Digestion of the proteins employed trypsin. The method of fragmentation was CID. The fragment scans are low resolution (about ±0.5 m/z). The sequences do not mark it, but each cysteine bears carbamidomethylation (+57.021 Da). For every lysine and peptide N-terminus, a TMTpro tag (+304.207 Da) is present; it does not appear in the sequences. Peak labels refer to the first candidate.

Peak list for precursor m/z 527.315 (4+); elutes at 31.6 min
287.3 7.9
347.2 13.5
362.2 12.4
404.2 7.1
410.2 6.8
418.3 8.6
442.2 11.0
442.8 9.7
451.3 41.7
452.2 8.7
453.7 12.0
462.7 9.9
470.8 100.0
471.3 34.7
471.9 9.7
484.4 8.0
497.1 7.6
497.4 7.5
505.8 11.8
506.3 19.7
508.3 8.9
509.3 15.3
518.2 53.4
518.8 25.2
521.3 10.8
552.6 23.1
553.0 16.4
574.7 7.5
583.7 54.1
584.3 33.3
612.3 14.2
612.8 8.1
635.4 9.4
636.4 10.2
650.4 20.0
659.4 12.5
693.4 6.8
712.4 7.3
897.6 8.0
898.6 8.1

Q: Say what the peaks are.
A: 451.3 y1 | 470.8 y3(2+) | 635.4 y6(2+) | 693.4 b4 | 462.7 b7(2+) | 583.7 b9(2+) | 612.3 b10(2+) | 410.2 b6-H2O(2+) | 453.7 b7-H2O(2+) | 518.2 b8-H2O(2+) | 574.7 b9-H2O(2+) | 452.2 y1+i

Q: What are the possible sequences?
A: AM(ox)VASGSELGKK
Confidence: 0.99

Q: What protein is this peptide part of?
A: Adenylate kinase 2, mitochondrial (AK2, P54819), residues 52 to 63.

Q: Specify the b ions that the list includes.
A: b4, b7, b9 and b10.